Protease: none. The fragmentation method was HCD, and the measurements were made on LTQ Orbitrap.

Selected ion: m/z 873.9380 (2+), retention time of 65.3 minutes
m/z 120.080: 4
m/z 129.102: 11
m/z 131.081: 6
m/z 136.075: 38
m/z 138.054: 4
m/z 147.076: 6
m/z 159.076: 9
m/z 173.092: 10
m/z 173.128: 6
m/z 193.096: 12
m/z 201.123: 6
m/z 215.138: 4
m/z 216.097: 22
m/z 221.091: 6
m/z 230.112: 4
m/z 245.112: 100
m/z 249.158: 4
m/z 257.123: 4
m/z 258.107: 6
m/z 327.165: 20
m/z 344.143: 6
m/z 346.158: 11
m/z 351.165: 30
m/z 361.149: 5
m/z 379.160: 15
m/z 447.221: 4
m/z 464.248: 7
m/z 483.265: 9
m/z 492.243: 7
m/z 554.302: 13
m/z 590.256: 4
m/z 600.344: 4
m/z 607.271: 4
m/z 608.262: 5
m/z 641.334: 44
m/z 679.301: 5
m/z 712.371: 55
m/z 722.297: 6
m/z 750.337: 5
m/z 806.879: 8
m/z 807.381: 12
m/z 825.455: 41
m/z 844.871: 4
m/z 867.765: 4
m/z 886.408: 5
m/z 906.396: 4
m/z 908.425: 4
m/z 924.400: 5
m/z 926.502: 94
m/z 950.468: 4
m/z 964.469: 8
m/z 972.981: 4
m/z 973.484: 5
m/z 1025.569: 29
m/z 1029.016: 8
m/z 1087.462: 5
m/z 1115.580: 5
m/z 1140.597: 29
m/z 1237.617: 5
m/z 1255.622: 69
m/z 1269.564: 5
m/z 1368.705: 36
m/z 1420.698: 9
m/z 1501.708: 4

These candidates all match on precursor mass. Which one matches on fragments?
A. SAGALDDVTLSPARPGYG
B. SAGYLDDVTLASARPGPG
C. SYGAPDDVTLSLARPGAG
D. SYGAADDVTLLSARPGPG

Answer: B

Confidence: 0.99
Labelled peaks: 131.081 (a2), 136.075 (immonium Y), 159.076 (b2), 173.092 (y2), 173.128 (internal VT-CO), 193.096 (internal GY-CO), 201.123 (internal VT), 215.138 (internal TL), 216.097 (b3), 221.091 (internal GY), 230.112 (y3), 327.165 (y4), 344.143 (internal LDD), 351.165 (a4), 361.149 (b4-H2O), 379.160 (b4), 464.248 (a5), 483.265 (y5), 492.243 (b5), 554.302 (y6), 607.271 (b6), 641.334 (y7), 712.371 (y8), 722.297 (b7), 825.455 (y9), 926.502 (y10), 1025.569 (y11), 1140.597 (y12), 1237.617 (y13-H2O), 1255.622 (y13), 1368.705 (y14), 1420.698 (b14)